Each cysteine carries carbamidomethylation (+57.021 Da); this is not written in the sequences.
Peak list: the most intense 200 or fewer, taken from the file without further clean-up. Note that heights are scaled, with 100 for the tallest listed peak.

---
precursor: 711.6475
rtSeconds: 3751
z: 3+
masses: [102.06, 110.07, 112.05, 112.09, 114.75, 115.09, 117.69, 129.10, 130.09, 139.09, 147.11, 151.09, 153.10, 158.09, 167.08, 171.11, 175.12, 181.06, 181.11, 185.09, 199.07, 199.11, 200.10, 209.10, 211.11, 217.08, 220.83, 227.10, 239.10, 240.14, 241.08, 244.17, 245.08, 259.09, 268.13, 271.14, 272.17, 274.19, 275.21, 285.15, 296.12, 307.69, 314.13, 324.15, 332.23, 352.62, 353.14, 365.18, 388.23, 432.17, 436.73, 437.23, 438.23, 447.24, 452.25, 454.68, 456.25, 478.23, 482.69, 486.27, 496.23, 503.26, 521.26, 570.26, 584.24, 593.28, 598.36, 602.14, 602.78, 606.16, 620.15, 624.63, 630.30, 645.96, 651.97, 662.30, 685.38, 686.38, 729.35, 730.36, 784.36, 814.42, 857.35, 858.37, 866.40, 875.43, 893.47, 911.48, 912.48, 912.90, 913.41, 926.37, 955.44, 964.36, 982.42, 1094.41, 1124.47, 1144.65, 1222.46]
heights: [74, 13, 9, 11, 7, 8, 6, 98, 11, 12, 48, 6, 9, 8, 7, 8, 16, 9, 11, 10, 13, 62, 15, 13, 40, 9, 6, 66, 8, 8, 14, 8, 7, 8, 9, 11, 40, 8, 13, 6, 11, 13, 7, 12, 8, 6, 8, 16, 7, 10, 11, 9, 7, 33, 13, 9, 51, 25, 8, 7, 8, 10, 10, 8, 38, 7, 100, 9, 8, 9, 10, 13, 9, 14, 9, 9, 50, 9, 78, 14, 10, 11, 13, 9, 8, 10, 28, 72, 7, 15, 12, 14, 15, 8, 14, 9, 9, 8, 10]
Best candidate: TPS[+79.9663]PKEEDEEPESPPEKK - 98%
Modifications: phosphorylation on S3; Molecular formula: C87H138N21O39P; Calculated mass: 2131.9198 Da; Precursor error: +0.4 ppm; Backbone bonds with an ion: 8 of 17; Protein: Nuclear ubiquitous casein and cyclin-dependent kinase substrate 1 (NUCKS1, Q9H1E3); Protein positions: 202-219; Organism: Homo sapiens; Observed mass: 2131.921 Da; Residues whose order the peaks leave open: T1-P2, S3-D8, P14-E16
Fragment assignments:
  598.36 y5
  129.10 y1-18
  102.06 imm(E)
  911.48 y8
  199.11 b2
  456.25 y8(2+)
  685.38 y6
  147.11 y1
  447.24 y8-18(2+)
  893.47 y8-18
  365.18 b4-98
  275.21 y2
  452.25 internal PPEK
  324.15 internal PPE
  814.42 y7
  296.12 internal PES-18
  130.09 y1-17
  1222.46 b10
  268.13 b3-98
  686.38 y6 M+1
  1124.47 b10-98
  482.69 b8(2+)
  964.36 b8
  171.11 a2
  912.48 y8 M+1
  314.13 internal PES

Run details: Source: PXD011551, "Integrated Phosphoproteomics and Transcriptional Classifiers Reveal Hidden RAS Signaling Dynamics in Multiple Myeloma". This one is from Homo sapiens. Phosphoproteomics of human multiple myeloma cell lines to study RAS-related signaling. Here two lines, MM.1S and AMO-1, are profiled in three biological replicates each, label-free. Proteolytic enzyme: trypsin. The spectra come from Q Exactive Plus, and fragmentation was by HCD.